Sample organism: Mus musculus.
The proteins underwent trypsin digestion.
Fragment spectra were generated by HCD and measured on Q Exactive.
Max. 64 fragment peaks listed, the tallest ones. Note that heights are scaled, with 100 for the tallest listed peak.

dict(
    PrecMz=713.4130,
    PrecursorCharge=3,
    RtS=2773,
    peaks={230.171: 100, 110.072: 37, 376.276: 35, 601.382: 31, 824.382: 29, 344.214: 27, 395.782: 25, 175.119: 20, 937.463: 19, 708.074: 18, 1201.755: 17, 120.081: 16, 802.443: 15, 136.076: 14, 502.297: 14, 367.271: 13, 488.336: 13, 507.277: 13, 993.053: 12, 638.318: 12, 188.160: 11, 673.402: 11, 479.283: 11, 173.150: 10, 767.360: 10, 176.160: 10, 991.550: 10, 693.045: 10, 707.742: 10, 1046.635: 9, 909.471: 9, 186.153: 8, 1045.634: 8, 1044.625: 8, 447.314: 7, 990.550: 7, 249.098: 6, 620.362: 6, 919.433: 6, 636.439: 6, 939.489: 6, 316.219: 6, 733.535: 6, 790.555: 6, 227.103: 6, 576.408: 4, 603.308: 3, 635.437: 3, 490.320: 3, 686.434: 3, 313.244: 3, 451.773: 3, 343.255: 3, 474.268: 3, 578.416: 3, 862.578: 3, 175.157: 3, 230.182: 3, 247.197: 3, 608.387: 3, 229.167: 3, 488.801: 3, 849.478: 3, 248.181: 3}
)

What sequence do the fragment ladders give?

Precursor record: m/z 713.4130 | charge 3+ | neutral mass 2137.217 Da.

The y series is read from the C-terminus and starts from water plus a proton (19.018):
y1 376.276: +357.258 = K(+229.16)
y2 733.535: +357.259 = K(+229.16)
y3 862.578: +129.043 = E
y(n) 1201.755: +339.177 = residues left unassigned
From the last y ion to the whole peptide (MH+): 936.47 = residues left unassigned

b ions in order from the N-terminus, measured from a proton (1.007):
b1 344.214: +343.207 = N with the terminal +229.16
b2 507.277: +163.063 = Y
b3 638.318: +131.041 = M
b4 767.360: +129.042 = E
b5 824.382: +57.022 = G
b6 937.463: +113.081 = L/I

Combined: (tmt)-NYMEGL[339.177]EK(tmt)K(tmt). These steps give only the mass of each gap. Read L as L or I.

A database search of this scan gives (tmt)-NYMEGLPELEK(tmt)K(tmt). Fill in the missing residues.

The gap of 339.177 is PEL, calculated 339.179.
Calculated mass 2137.206 Da; observed 2137.217 Da.

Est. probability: 99%
Annotated peaks: 136.076 immonium Y, 230.171 whole tag, 316.219 a1, 344.214 b1, 367.271 y2 2+, 376.276 y1, 479.283 a2, 488.336 y4 2+, 507.277 b2, 601.382 y6 2+, 638.318 b3, 686.434 y8 2+, 707.742 precursor-NH3 3+, 708.074 precursor-NH3 3+ 13C, 733.535 y2, 767.360 b4, 824.382 b5, 862.578 y3, 909.471 a6, 937.463 b6, 1201.755 y6